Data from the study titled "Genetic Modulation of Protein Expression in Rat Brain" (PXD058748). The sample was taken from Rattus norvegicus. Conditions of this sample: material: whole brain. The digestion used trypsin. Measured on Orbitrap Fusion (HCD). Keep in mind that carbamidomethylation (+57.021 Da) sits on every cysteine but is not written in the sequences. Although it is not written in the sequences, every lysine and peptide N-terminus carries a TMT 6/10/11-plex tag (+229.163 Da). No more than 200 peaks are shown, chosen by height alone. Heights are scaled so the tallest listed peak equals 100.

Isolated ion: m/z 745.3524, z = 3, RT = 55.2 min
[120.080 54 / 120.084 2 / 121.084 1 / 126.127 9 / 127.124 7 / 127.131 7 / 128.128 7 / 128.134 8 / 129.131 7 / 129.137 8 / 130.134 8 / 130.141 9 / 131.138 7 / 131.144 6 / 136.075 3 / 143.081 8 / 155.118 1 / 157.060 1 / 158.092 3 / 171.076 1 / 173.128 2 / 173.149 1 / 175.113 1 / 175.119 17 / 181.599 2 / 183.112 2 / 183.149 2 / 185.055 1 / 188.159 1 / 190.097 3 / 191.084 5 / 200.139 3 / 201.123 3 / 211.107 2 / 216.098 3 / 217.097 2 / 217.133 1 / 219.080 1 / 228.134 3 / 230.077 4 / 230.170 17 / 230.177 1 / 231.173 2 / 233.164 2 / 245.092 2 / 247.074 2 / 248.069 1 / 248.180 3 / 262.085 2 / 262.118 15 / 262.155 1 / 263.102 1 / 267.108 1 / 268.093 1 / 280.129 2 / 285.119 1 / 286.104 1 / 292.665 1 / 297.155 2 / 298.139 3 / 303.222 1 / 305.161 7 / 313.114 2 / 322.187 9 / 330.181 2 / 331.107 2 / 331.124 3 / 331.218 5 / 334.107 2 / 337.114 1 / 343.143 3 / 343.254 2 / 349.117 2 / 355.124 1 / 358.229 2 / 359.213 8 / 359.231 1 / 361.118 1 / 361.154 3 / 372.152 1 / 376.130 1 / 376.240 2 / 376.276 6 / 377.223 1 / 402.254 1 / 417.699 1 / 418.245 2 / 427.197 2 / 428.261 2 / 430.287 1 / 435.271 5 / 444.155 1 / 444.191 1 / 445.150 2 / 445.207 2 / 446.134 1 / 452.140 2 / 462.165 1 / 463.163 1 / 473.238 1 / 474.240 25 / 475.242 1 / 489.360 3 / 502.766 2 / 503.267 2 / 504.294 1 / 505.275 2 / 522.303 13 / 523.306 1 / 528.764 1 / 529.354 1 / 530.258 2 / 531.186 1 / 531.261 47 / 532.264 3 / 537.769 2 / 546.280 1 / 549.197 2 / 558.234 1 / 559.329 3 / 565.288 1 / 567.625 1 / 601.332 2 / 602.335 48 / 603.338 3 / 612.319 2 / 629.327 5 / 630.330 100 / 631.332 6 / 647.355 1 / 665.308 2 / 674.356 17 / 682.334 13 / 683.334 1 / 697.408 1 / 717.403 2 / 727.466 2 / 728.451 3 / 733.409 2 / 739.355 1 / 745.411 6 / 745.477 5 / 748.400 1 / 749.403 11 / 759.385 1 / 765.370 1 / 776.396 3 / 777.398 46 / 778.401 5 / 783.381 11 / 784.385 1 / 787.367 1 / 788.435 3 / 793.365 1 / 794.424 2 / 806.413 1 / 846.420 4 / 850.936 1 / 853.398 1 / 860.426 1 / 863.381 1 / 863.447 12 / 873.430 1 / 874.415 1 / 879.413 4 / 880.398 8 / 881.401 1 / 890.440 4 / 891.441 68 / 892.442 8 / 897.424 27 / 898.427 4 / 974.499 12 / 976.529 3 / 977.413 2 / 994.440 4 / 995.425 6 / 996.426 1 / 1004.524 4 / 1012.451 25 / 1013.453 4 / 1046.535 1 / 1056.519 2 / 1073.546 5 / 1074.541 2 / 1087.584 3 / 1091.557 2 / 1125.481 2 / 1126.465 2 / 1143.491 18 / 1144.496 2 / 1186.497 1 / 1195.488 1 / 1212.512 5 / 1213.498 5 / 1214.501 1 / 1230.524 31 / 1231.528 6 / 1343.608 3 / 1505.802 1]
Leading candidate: EDGVFNISMDNTCSLFR
Certainty: 99%
Competing matches: -
Monoisotopic mass: 2233.0346 Da; Cleavages seen: 16 of 16; Species: Rattus norvegicus; Precursor neutral mass: 2233.035 Da
Peaks accounted for: {"120.08": "immonium F", "121.08": "immonium F iso1", "126.13": "reporter ion", "127.12": "reporter ion", "127.13": "reporter ion", "128.13": "reporter ion", "128.13": "reporter ion", "129.13": "reporter ion", "129.14": "reporter ion", "130.13": "reporter ion", "130.14": "reporter ion", "131.14": "reporter ion", "131.14": "reporter ion", "158.09": "y1-NH3+", "173.13": "int. IS-CO", "175.12": "y1+", "183.11": "int. IS-H2O", "191.08": "int. SM-CO", "200.14": "int. NI-CO", "201.12": "int. IS", "216.10": "int. NT", "219.08": "int. SM", "228.13": "int. NI", "230.08": "int. DN", "230.17": "tag ion", "231.17": "tag ion iso1", "247.07": "int. MD", "248.07": "int. CS", "262.09": "int. TC", "262.12": "int. FN", "305.16": "y2-NH3+", "313.11": "int. DNT-H2O", "322.19": "y2+", "331.11": "int. TCS-H2O", "331.12": "int. DNT", "331.22": "a1+", "334.11": "int. SMD", "343.14": "int. CSL-H2O", "349.12": "int. TCS", "359.21": "b1+", "361.12": "int. MDN", "361.15": "int. CSL", "376.13": "int. NTC", "418.25": "y3-NH3+", "435.27": "y3+", "462.17": "int. MDNT", "463.16": "int. NTCS", "474.24": "b2+", "475.24": "b2+ iso1", "504.29": "y4-H2O+", "505.28": "y4-NH3+", "522.30": "y4+", "523.31": "y4+ iso1", "531.26": "b3+", "532.26": "b3+ iso1", "602.34": "a4+", "603.34": "a4+ iso1", "612.32": "b4-H2O+", "630.33": "b4+", "631.33": "b4+ iso1", "665.31": "y5-NH3+", "682.33": "y5+", "683.33": "y5+ iso1", "739.36": "p-H2O+++", "749.40": "a5+", "759.39": "b5-H2O+", "765.37": "y6-H2O+", "777.40": "b5+", "778.40": "b5+ iso1", "783.38": "y6+", "784.39": "y6+ iso1", "863.45": "a6+", "873.43": "b6-H2O+", "874.42": "b6-NH3+", "879.41": "y7-H2O+", "880.40": "y7-NH3+", "881.40": "y7-NH3+ iso1", "891.44": "b6+", "892.44": "b6+ iso1", "897.42": "y7+", "898.43": "y7+ iso1", "976.53": "a7+", "994.44": "y8-H2O+", "995.43": "y8-NH3+", "996.43": "y8-NH3+ iso1", "1004.52": "b7+", "1012.45": "y8+", "1013.45": "y8+ iso1", "1073.55": "b8-H2O+", "1074.54": "b8-H2O+ iso1", "1091.56": "b8+", "1125.48": "y9-H2O+", "1126.47": "y9-NH3+", "1143.49": "y9+", "1144.50": "y9+ iso1", "1212.51": "y10-H2O+", "1213.50": "y10-NH3+", "1214.50": "y10-NH3+ iso1", "1230.52": "y10+", "1231.53": "y10+ iso1", "1343.61": "y11+"}